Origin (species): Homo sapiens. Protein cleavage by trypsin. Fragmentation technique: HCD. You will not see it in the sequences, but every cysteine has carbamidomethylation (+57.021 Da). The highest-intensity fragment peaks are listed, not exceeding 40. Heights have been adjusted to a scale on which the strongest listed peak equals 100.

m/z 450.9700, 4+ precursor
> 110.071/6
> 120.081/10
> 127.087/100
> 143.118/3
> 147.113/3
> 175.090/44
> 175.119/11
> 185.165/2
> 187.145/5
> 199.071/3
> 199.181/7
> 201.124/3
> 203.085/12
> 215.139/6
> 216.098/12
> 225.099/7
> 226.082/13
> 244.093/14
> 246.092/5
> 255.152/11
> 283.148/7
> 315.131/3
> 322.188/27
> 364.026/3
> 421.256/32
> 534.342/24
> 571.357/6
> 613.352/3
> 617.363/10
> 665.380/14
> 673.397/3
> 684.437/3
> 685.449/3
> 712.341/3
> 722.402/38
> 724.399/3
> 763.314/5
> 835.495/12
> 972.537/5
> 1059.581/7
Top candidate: AMN[Deamidated]EASHSHLGMLVFR
Match probability: 0.90
Runners-up: AMNEASHSHLGMLVFR as its M+1 isotope 0.05
Either deamidation, or the instrument picked a heavier isotope.
Mods: deamidation on N3; Calculated mass: 1799.8447 Da; Error: +3.4 ppm; Matched intensity: 51%; Source protein: Chondroitin sulfate N-acetylgalactosaminyltransferase 2 (CSGALNACT2, Q8N6G5); Taxon: Homo sapiens; Precursor neutral mass: 1799.851 Da; Order taken from the database: A1-M2, N3-H7
Fragment assignments for the first candidate: 175.119 is y1, 322.188 is y2, 421.256 is y3, 534.342 is y4, 665.380 is y5, 722.402 is y6, 835.495 is y7, 972.537 is y8, 1059.581 is y9, 203.085 is b2, 175.090 is a2, 225.099 is internal-SH, 110.071 is imm. H, 120.081 is imm. F